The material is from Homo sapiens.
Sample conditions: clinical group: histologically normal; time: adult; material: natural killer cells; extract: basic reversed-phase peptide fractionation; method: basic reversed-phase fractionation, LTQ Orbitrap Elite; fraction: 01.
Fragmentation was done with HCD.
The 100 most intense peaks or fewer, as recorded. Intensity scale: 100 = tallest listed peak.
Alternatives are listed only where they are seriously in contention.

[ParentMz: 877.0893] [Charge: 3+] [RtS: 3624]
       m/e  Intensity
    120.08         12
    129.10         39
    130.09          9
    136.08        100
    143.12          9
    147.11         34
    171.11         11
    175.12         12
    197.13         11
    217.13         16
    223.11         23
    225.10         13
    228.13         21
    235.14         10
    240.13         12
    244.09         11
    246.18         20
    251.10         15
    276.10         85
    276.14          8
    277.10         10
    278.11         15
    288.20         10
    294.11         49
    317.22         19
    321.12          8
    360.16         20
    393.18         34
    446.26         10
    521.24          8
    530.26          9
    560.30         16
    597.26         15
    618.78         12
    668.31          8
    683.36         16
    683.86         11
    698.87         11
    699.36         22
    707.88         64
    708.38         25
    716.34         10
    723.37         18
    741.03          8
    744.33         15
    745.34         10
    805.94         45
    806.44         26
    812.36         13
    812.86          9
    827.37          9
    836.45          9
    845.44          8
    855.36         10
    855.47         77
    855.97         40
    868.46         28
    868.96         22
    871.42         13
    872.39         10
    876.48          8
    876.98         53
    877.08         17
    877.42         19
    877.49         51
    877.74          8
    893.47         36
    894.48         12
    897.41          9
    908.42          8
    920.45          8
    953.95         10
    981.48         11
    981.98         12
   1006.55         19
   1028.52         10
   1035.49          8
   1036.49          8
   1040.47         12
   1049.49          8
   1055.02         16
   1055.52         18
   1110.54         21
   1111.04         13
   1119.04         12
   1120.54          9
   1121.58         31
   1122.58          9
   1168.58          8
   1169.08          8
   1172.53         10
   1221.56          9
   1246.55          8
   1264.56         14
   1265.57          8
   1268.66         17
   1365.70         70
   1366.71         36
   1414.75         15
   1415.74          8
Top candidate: [+43.0058]-SYVQFKEDSHPFDLGLYNEAVK
Confidence: 99%
Modifications: carbamylation on the N-terminus
Theoretical neutral mass: 2628.2496 Da
Bonds covered: 17 of 21
Protein match: Replication protein A 14 kDa subunit (RPA3, P35244)
Position in protein: 83-104
Species: Homo sapiens
Stretches of unproven order: S1-Y2, K6-D8, S9-H10
Marked peaks: 120.08 F immonium; 129.10 y1-H2O; 130.09 y1-NH3; 136.08 Y immonium; 143.12 int. LG-CO; 147.11 y1; 171.11 int. LG; 225.10 int. SH; 228.13 int. VQ; 244.09 int. NE; 246.18 y2; 276.10 b2-H2O; 276.14 int. QF; 277.10 b2-H2O M+1; 278.11 int. YN; 294.11 b2; 317.22 y3; 360.16 int. PFD; 393.18 b3; 446.26 y4; 521.24 b4; 530.26 int. PFDLG; 560.30 y5; 668.31 b5; 683.36 y12^2; 683.86 y12^2 M+1; 723.37 y6; 812.36 b13^2; 812.86 b13^2 M+1; 836.45 y7; 871.42 precursor-NH3^3; 893.47 y8; 894.48 y8 M+1; 897.41 b15^2; 908.42 b7-NH3; 953.95 b16^2; 981.48 y17^2; 981.98 y17^2 M+1; 1006.55 y9; 1035.49 b17^2; 1040.47 b8; 1055.02 y18^2; 1055.52 y18^2 M+1; 1110.54 y19-NH3^2; 1111.04 y19-NH3^2 M+1; 1119.04 y19^2; 1121.58 y10; 1122.58 y10 M+1; 1168.58 y20^2; 1169.08 y20^2 M+1; 1246.55 b10-H2O; 1264.56 b10; 1265.57 b10 M+1; 1268.66 y11; 1365.70 y12; 1366.71 y12 M+1